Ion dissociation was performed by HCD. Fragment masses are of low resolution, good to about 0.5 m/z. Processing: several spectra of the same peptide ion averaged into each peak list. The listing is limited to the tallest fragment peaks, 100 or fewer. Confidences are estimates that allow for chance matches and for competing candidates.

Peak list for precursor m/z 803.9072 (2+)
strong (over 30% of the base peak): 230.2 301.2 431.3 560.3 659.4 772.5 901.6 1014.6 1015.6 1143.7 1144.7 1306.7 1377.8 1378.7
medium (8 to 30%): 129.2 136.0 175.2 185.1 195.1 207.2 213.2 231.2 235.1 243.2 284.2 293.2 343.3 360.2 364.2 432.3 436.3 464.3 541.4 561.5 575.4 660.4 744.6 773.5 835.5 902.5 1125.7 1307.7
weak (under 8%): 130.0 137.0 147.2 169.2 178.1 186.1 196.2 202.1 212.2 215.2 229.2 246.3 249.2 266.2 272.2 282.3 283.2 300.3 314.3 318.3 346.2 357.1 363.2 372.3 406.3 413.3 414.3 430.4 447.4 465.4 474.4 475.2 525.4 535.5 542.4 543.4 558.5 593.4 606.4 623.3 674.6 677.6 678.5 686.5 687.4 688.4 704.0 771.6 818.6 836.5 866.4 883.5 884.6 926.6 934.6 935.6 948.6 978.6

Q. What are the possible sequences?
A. TQAYELEIVEANAR
Estimated confidence: 0.99

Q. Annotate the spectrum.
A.
y1 +R 175.2
y2 +A 246.3
y3 +N 360.2
y4 +A 431.3
y5 +E 560.3
y6 +V 659.4
y7 +I 772.5
y8 +E 901.6
y9 +L 1014.6
y10 +E 1143.7
y11 +Y 1306.7
y12 +A 1377.8
b2 +TQ 230.2
b3 +A 301.2
b4 +Y 464.3
b5 +E 593.4
b7 +LE 835.5
b8 +I 948.6
y2-NH3 229.2
y3-NH3 343.3
y4-H2O 413.3
y4-NH3 414.3
y5-NH3 543.4
y8-H2O 883.5
y10-H2O 1125.7
y13-H2O++ 744.6
b2-H2O 212.2
b2-NH3 213.2
b3-H2O 283.2
b3-NH3 284.2
b5-H2O 575.4
b6-H2O 688.4
a2 202.1
a4 436.3
y4 M+1 432.3
y5 M+1 561.5
y6 M+1 660.4
y7 M+1 773.5
b7 M+1 836.5
y8 M+1 902.5
y9 M+1 1015.6
y10 M+1 1144.7
y11 M+1 1307.7
y12 M+1 1378.7

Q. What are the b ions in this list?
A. b2, b3, b4, b5, b7 and b8.

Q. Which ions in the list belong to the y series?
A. y1, y2, y3, y4, y5, y6, y7, y8, y9, y10, y11 and y12.